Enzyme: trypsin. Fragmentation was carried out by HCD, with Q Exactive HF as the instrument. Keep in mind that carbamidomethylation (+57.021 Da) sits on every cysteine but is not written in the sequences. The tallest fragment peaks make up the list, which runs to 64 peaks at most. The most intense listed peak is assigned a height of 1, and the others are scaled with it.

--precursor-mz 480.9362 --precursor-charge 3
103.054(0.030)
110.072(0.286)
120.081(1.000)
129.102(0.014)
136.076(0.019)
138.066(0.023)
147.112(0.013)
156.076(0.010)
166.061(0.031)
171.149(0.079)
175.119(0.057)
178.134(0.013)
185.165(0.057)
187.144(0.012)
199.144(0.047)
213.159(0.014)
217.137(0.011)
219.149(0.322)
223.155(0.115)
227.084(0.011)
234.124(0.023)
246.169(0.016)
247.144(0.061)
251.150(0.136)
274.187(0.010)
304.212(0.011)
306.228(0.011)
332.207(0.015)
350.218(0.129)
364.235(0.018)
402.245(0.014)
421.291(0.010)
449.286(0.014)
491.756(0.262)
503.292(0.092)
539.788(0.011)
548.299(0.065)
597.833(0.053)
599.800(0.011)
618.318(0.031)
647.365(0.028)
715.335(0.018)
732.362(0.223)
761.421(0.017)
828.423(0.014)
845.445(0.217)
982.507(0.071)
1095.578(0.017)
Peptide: FVVLHINDTQVR
P(correct): 99%
Molecular formula: C65H105N19O18; Calculated mass: 1439.7885 Da; Precursor error: -1.2 ppm
Peak assignments: y1 = 175.119, y2 = 274.187, y3 = 402.245, y4 = 503.292, y5 = 618.318, y6 = 732.362, y7 = 845.445, y8 = 982.507, y8^2+ = 491.756, y9 = 1095.578, y9^2+ = 548.299, y10^2+ = 597.833, y11^2+ = 647.365, b2 = 247.144, y6-17 = 715.335, y7-17 = 828.423, y9-17^2+ = 539.788, a2 = 219.149, int VV-28 = 171.149, int VL-28 = 185.165, int VV = 199.144, int VL = 213.159, int LH-28 = 223.155, int LH = 251.150, int VLH = 350.218, int LHI = 364.235, int VVLH = 449.286, Imm-H = 110.072, Imm-F = 120.081